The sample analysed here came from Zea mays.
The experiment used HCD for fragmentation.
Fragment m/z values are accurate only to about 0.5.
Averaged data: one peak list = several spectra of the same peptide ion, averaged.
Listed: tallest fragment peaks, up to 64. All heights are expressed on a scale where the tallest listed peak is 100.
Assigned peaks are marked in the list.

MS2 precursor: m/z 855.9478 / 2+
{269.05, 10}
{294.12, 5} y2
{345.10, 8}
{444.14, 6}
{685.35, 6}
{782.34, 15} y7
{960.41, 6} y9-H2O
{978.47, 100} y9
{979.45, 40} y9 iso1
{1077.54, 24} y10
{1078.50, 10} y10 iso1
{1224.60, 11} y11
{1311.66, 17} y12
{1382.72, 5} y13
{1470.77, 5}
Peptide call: GAISASFVPVLC[Carbamidomethyl]GSAFK
Certainty: highly likely, 90%
PTMs: carbamidomethylation on C12
Theoretical neutral mass: 1709.8811 Da
Matched intensity: 87%
Bonds covered: 7 of 16
Order taken from the database: G1-S4, P9-V10, L11-A15, F16-K17